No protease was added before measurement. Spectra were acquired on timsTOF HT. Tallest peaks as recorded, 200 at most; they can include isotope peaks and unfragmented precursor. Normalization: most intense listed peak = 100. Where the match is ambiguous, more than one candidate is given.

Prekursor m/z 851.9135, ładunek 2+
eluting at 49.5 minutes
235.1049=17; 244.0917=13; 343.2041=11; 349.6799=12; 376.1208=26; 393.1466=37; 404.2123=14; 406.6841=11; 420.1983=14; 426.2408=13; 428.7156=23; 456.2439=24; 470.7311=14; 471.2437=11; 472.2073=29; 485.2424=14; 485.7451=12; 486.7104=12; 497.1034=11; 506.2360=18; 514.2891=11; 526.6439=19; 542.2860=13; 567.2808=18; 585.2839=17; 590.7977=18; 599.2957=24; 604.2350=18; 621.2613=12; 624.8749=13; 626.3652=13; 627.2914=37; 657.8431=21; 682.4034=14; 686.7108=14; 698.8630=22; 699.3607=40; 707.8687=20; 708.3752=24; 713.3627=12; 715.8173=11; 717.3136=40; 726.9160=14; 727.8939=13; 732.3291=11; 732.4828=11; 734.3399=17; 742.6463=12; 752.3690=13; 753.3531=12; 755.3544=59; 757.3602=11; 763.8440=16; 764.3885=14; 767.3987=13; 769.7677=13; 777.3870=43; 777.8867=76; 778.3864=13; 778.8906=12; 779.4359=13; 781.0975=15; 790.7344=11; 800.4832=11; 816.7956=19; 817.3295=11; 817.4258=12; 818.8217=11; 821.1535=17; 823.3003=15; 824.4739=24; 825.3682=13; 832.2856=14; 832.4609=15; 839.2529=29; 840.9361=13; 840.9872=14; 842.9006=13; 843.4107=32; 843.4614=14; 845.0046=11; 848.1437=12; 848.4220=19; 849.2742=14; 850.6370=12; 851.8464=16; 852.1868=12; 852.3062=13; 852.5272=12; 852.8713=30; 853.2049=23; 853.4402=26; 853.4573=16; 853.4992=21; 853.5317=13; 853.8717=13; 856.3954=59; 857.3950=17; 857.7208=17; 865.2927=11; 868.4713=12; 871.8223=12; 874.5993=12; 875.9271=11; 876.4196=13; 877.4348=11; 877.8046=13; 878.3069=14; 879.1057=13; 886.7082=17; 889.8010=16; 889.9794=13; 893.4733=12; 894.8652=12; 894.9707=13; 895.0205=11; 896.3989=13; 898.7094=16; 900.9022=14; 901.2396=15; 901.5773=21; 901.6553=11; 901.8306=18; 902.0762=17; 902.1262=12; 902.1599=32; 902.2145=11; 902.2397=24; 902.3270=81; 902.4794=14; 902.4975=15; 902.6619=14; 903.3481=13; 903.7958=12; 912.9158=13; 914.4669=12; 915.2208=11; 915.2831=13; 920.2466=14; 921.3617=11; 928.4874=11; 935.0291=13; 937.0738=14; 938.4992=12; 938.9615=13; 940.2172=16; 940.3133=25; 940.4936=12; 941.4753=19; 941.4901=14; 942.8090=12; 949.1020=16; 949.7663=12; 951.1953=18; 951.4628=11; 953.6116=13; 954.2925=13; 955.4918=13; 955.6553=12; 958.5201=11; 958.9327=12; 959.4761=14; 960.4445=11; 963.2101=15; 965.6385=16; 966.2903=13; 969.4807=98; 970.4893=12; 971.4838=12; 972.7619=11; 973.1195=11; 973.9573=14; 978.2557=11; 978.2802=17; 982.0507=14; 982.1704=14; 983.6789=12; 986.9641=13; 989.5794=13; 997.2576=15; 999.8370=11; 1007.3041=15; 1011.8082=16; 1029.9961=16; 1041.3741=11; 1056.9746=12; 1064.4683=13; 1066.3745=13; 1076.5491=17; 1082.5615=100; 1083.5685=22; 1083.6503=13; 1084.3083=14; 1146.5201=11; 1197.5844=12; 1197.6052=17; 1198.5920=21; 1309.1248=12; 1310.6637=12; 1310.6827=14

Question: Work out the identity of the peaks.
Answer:
393.1466 y3
506.2360 y4
621.2613 y5
734.3399 y6
1076.5491 y9
627.2914 b5
755.3544 b6
856.3954 b7
969.4807 b8
485.2424 b8^2+
1082.5615 b9
1197.6052 b10
599.2957 b10^2+
1310.6827 b11
777.3870 b13^2+
376.1208 y3-NH3
604.2350 y5-NH3
717.3136 y6-NH3
420.1983 b7-NH3^2+
951.4628 b8-H2O
590.7977 b10-NH3^2+
941.4901 a8
842.9006 precursor-H2O^2+
843.4107 precursor-NH3^2+
456.2439 int LDLN
472.2073 int DLNE
485.7451 b8^2+ isotope
777.8867 b13^2+ isotope
778.3864 b13^2+ 2nd isotope
778.8906 b13^2+ 3rd isotope
857.3950 b7 isotope
970.4893 b8 isotope
1083.5685 b9 isotope

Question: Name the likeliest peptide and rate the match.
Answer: (-17.03)-QRMLDQTLLDLNEM (99%)

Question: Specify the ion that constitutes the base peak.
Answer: At m/z 1082.5615: b9, corresponding to the first 9 residues (QRMLDQTLL), charge 1+.

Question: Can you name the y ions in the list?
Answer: y3, y4, y5, y6 and y9.

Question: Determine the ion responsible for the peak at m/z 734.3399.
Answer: m/z 734.3399, ion y6, the last 6 residues (LDLNEM), charge 1+.

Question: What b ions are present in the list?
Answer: b5, b6, b7, b8, b9, b10, b11 and b13.